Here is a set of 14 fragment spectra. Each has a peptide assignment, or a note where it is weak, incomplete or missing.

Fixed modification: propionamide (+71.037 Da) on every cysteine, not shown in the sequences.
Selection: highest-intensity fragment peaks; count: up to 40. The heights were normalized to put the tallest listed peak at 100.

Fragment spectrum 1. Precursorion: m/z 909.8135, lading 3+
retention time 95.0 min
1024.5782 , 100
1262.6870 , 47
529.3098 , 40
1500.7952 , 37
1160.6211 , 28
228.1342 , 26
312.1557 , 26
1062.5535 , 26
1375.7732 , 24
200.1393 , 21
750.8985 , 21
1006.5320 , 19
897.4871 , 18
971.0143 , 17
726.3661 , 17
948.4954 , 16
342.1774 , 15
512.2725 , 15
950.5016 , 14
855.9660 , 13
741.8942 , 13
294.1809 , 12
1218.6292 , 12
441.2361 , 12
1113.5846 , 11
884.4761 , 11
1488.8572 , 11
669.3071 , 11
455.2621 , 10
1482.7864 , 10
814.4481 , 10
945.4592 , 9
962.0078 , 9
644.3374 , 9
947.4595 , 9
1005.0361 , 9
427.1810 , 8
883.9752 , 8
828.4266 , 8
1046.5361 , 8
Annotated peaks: 950.5016 is y16²⁺, 828.4266 is b7
Proposed sequence: DVLSYHIPFLVSSIEDFKDHIPR
Confidence: low, 60%
Next best: none in contention

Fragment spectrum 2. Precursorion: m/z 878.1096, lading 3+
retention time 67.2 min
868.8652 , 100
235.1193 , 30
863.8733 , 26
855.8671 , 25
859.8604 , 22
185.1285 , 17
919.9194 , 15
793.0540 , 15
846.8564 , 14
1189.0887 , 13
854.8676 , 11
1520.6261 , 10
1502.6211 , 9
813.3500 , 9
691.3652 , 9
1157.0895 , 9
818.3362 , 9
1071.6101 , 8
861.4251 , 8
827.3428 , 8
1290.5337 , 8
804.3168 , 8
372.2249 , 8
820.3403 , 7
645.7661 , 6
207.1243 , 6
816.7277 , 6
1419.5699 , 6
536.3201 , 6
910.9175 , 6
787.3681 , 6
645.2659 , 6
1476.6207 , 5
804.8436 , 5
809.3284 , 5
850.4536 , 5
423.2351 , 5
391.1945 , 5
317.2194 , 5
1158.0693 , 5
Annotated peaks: 317.2194 is y3, 691.3652 is y7, 1071.6101 is y11, 1189.0887 is y23²⁺, 793.0540 is y23³⁺, 185.1285 is b2, 1157.0895 is y23-CH4SO²⁺
Proposed sequence: ALAPADLM[Oxidation]EHHSGSQGPLLTTGDLGK
Confidence: low, 60%
Next best: none in contention

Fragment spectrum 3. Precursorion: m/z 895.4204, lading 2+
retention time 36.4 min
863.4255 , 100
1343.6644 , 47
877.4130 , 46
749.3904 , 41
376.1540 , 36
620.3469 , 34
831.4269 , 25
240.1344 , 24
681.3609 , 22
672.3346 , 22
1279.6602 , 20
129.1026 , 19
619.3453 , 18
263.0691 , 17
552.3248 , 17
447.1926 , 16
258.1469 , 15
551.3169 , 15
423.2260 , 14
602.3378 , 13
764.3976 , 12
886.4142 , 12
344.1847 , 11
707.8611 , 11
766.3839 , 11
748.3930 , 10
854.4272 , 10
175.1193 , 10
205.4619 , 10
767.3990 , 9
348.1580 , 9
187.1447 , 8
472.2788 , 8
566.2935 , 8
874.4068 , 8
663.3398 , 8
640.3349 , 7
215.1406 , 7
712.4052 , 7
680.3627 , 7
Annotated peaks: 712.4052 is y6, 1343.6644 is y12, 672.3346 is y12²⁺, 707.8611 is y13²⁺, 764.3976 is y14²⁺, 263.0691 is b2, 376.1540 is b3, 447.1926 is b4, 874.4068 is b8, 129.1026 is y1-H2O, 1279.6602 is y12-CH4SO, 640.3349 is y12-CH4SO²⁺, 663.3398 is y12-H2O²⁺, 348.1580 is a3, 863.4255 is p-CH4SO²⁺, 886.4142 is p-H2O²⁺, 566.2935 is int PPKEN
Proposed sequence: M[Oxidation]DLAPSKDM[Oxidation]GPPKENK
Confidence: high, 90%
Next best: none in contention

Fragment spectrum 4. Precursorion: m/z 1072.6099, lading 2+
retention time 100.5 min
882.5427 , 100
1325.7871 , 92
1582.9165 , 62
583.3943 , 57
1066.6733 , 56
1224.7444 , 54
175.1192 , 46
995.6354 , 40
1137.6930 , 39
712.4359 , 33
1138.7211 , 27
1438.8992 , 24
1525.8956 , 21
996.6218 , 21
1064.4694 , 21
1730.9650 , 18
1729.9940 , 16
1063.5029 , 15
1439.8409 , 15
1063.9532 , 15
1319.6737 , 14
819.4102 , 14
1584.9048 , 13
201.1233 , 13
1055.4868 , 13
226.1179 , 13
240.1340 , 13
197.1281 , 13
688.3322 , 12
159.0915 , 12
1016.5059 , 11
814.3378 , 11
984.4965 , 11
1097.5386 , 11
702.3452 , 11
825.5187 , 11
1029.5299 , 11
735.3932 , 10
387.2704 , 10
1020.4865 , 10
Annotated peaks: 175.1192 is y1, 387.2704 is y3, 583.3943 is y5, 712.4359 is y6, 825.5187 is y7, 882.5427 is y8, 995.6354 is y9, 1066.6733 is y10, 1137.6930 is y11, 1224.7444 is y12, 1325.7871 is y13, 1525.8956 is y15, 1582.9165 is y16, 1729.9940 is y17, 819.4102 is b8, 1319.6737 is b14, 688.3322 is b7-H2O, 197.1281 is int PV, 201.1233 is int VT
Proposed sequence: VDVTFGSLTSAALGLEPVVLR
Confidence: very high, 99%
Next best: none in contention

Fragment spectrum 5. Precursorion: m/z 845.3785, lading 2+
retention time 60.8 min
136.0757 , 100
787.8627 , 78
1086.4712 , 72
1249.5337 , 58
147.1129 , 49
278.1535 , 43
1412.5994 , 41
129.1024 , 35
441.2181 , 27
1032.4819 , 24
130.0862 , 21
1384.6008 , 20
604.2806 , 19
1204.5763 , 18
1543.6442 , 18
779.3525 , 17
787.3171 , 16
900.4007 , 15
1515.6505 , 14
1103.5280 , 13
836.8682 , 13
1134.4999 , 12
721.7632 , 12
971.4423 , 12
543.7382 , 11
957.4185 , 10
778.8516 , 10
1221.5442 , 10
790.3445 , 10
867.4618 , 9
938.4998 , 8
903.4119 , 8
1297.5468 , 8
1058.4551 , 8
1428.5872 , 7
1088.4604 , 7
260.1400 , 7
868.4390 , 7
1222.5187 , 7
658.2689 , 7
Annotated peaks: 147.1129 is y1, 278.1535 is y2, 441.2181 is y3, 604.2806 is y4, 790.3445 is y6, 787.8627 is y12²⁺, 787.3171 is b6, 900.4007 is b7, 957.4185 is b8, 1086.4712 is b9, 543.7382 is b9²⁺, 1249.5337 is b10, 1412.5994 is b11, 1543.6442 is b12, 129.1024 is y1-H2O, 130.0862 is y1-NH3, 778.8516 is y12-H2O²⁺, 779.3525 is y12-NH3²⁺, 1221.5442 is a10, 1384.6008 is a11, 1515.6505 is a12, 836.8682 is p-NH3²⁺, 136.0757 is imm(Y)
Proposed sequence: DQREEELGEYYMK
Confidence: very high, 99%
Next best: none in contention

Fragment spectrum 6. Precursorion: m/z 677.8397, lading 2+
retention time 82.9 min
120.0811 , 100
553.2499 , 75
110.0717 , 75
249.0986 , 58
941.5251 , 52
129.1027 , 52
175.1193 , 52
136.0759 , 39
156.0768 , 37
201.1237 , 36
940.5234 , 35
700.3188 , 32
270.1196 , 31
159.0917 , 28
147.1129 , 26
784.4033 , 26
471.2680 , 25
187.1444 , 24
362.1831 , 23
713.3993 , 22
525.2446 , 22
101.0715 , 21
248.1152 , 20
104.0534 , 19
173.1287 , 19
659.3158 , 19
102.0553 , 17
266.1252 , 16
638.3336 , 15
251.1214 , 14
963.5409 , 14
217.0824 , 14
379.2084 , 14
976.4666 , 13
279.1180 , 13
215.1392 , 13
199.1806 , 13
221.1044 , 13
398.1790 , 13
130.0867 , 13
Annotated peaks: 156.0768 is y1, 270.1196 is y3, 553.2499 is y5, 700.3188 is y6, 976.4666 is y8, 266.1252 is b2, 379.2084 is b3, 248.1152 is b2-H2O, 249.0986 is b2-NH3, 362.1831 is b3-NH3, 525.2446 is b4-NH3, 638.3336 is b5-NH3, 101.0715 is a1, 398.1790 is int PWGG, 110.0717 is imm(H), 120.0811 is imm(F), 136.0759 is imm(Y), 159.0917 is imm(W)
Proposed sequence: QHLYIFPWGGH
Confidence: very high, 99%
Next best: none in contention

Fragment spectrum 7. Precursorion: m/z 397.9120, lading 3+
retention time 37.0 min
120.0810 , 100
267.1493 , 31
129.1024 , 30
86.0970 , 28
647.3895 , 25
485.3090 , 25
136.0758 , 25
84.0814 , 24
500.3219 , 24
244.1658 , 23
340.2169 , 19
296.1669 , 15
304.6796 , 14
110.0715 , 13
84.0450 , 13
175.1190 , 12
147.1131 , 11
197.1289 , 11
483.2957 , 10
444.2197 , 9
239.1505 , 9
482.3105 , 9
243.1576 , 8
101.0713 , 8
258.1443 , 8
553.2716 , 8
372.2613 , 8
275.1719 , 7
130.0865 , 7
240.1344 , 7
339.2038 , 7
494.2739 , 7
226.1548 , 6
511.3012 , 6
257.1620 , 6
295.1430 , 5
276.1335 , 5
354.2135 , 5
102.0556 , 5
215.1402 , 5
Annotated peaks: 147.1131 is y1, 275.1719 is y2, 485.3090 is y4, 243.1576 is y4²⁺, 511.3012 is b4, 304.6796 is b5²⁺, 354.2135 is b6²⁺, 129.1024 is y1-H2O, 130.0865 is y1-NH3, 257.1620 is y2-H2O, 258.1443 is y2-NH3, 494.2739 is b4-NH3, 296.1669 is b5-NH3²⁺, 339.2038 is int PIQ, 84.0450 is imm(E-H2O), 84.0814 is imm(K-NH3), 86.0970 is imm(L/I), 101.0713 is imm(Q), 102.0556 is imm(E)
Proposed sequence: KRPEPVPIQK
Confidence: very high, 99%
Next best: none in contention

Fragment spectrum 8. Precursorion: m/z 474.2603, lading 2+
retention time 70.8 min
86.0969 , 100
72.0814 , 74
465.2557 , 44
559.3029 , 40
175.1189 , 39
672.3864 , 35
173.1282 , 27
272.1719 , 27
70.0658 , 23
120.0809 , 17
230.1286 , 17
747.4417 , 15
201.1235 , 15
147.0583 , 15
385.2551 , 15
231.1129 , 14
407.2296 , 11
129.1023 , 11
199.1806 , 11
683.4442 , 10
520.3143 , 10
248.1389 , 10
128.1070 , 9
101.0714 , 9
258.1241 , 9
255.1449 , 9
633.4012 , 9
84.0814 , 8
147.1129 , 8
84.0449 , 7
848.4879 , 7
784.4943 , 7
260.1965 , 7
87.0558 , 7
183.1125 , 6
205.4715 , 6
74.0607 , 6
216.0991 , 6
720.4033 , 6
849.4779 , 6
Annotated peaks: 175.1189 is y1, 272.1719 is y2, 385.2551 is y3, 559.3029 is y4, 672.3864 is y5, 255.1449 is y2-NH3, 258.1241 is b2-H2O, 101.0714 is a1, 248.1389 is a2, 465.2557 is p-H2O²⁺, 70.0658 is imm(P), 84.0449 is imm(Q-NH3), 86.0969 is imm(L/I), 120.0809 is imm(F)
Proposed sequence: QFLCIPR
Confidence: very high, 99%
Next best: none in contention

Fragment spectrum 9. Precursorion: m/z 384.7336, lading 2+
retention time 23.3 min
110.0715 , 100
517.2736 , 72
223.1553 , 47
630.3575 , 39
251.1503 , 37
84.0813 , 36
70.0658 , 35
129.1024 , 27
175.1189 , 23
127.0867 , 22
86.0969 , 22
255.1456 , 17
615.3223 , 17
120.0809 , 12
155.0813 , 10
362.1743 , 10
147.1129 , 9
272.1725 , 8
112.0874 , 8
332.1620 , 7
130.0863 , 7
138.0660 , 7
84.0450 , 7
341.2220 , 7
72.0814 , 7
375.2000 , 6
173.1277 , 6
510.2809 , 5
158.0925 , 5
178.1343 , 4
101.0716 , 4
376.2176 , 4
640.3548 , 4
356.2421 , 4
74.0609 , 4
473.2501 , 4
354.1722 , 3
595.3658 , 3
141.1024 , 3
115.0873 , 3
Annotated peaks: 147.1129 is y1, 341.2220 is y3, 640.3548 is y6, 129.1024 is y1-H2O, 130.0863 is y1-NH3, 376.2176 is p-NH3²⁺, 70.0658 is imm(P), 72.0814 is imm(V), 84.0450 is imm(E-H2O), 84.0813 is imm(K-NH3)
Proposed sequence: KVEAPPK
Confidence: moderate, 80%
Next best: VSLQPPK - very low, 10%
Different peptides fit this precursor.

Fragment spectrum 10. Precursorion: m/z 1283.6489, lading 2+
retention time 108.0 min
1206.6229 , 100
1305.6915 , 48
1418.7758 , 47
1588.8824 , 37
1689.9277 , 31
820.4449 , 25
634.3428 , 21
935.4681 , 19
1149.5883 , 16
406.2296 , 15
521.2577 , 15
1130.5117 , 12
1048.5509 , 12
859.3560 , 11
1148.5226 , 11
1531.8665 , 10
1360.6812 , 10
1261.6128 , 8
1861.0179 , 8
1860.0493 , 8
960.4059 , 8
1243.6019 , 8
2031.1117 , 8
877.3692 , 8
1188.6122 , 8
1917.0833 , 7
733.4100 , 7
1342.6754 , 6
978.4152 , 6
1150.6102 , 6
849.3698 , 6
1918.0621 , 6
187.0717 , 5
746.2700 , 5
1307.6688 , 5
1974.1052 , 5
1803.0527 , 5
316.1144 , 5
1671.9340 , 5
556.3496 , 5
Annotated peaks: 406.2296 is y4, 521.2577 is y5, 634.3428 is y6, 733.4100 is y7, 820.4449 is y8, 935.4681 is y9, 1048.5509 is y10, 1149.5883 is y11, 1206.6229 is y12, 1305.6915 is y13, 1418.7758 is y14, 1531.8665 is y15, 1588.8824 is y16, 1689.9277 is y17, 1860.0493 is y19, 2031.1117 is y22, 877.3692 is b10, 978.4152 is b11, 1148.5226 is b13, 1261.6128 is b14, 1360.6812 is b15, 1188.6122 is y12-H2O, 1671.9340 is y17-H2O, 746.2700 is b9-H2O, 859.3560 is b10-H2O, 960.4059 is b11-H2O, 1130.5117 is b13-H2O, 1243.6019 is b14-H2O, 1342.6754 is b15-H2O, 849.3698 is a10, 187.0717 is int GE, 316.1144 is int GEE
Proposed sequence: GYGEEGGGGLTGLLVGTLDSVLDSTAK
Confidence: very high, 99%
Next best: none in contention

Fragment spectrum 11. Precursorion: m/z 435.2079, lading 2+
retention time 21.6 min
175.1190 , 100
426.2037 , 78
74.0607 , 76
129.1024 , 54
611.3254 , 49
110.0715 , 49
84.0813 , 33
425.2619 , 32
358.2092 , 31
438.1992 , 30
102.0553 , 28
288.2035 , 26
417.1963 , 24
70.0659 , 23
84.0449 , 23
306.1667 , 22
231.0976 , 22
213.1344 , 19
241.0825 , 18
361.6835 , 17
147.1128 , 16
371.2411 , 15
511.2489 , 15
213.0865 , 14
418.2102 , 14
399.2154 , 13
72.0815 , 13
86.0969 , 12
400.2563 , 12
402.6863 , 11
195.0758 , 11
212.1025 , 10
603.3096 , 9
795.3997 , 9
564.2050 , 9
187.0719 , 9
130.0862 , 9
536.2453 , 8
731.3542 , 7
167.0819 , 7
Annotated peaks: 175.1190 is y1, 288.2035 is y2, 425.2619 is y3, 611.3254 is y5, 306.1667 is y5²⁺, 361.6835 is y6-H2O²⁺, 241.0825 is b2-H2O, 564.2050 is b5-H2O, 102.0553 is a1, 231.0976 is a2, 426.2037 is p-H2O²⁺, 187.0719 is int EG, 84.0449 is imm(E-H2O), 86.0969 is imm(L/I), 110.0715 is imm(H)
Proposed sequence: EEGEHIR
Confidence: high, 95%
Next best: none in contention

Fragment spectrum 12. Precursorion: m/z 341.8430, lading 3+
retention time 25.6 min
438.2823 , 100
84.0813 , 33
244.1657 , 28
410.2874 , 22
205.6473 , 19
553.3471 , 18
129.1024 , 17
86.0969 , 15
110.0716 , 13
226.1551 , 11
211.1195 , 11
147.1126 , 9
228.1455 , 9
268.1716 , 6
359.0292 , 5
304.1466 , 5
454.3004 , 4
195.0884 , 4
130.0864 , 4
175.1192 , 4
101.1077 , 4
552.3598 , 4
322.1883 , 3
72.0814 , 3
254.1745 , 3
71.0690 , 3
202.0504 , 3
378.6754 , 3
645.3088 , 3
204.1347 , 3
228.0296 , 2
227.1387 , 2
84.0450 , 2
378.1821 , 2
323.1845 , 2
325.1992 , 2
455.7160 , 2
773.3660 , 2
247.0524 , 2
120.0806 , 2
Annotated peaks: 175.1192 is y1, 322.1883 is y2, 645.3088 is y5, 773.3660 is y6, 455.7160 is y7²⁺, 304.1466 is y7³⁺, 378.1821 is y6-H2O²⁺, 378.6754 is y6-NH3²⁺, 84.0450 is imm(E-H2O), 86.0969 is imm(L/I), 110.0716 is imm(H), 120.0806 is imm(F)
Proposed sequence: IHQGEHFR
Confidence: high, 90%
Next best: none in contention

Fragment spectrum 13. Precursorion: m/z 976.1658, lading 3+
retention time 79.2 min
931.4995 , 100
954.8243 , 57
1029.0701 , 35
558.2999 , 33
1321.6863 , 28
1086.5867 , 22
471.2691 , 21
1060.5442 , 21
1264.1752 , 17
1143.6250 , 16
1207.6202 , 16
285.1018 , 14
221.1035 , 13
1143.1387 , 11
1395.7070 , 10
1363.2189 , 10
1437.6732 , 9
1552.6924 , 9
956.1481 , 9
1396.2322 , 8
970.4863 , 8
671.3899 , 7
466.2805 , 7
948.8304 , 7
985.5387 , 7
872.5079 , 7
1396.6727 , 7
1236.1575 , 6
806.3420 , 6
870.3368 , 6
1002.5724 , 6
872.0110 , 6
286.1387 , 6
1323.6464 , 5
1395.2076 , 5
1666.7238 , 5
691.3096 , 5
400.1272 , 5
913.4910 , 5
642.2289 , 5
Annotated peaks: 466.2805 is y4, 1002.5724 is y8, 872.0110 is y16²⁺, 1029.0701 is y19²⁺, 1086.5867 is y20²⁺, 1143.1387 is y21²⁺, 1264.1752 is y24²⁺, 1321.6863 is y25²⁺, 1395.2076 is y26²⁺, 285.1018 is b2, 400.1272 is b3, 642.2289 is b6, 870.3368 is b8, 985.5387 is y8-NH3, 221.1035 is b2-CH4SO, 806.3420 is b8-CH4SO, 1552.6924 is b15-H2O, 954.8243 is p-CH4SO³⁺, 970.4863 is p-NH3³⁺, 286.1387 is int IDG, 872.5079 is y16²⁺ M+1, 1395.7070 is y26²⁺ M+1
Proposed sequence: HM[Oxidation]DGGQIDGQEITATAVLAPWPRPPPR
Confidence: high, 90%
Next best: none in contention

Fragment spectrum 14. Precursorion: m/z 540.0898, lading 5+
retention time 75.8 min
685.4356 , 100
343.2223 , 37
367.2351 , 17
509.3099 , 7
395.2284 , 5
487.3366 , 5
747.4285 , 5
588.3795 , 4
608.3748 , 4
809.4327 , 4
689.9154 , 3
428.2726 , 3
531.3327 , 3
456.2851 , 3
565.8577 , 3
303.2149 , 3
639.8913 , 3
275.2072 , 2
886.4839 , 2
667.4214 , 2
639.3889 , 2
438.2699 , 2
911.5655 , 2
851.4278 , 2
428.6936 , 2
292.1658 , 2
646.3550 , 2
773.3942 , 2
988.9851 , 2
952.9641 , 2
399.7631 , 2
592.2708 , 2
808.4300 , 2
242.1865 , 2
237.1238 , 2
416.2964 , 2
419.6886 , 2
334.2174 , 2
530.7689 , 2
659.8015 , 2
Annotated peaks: 275.2072 is y2, 438.2699 is y3, 509.3099 is y4, 608.3748 is y5, 565.8577 is y10²⁺, 639.3889 is y11²⁺, 689.9154 is y12²⁺, 747.4285 is y13²⁺, 659.8015 is b11²⁺, 639.8913 is y11²⁺ M+1
Proposed sequence: APDELHYTYLDTFGRPVIVAYKK
Confidence: high, 90%
Next best: none in contention

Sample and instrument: The biological source of the sample is Homo sapiens. Conditions of this sample: material: anti-Flag immunoprecipitate from whole-cell lysate; extract: Flag affinity pull-down, SDS-PAGE gel bands. Enzyme: trypsin. Which instrument and fragmentation? Q Exactive HF and HCD.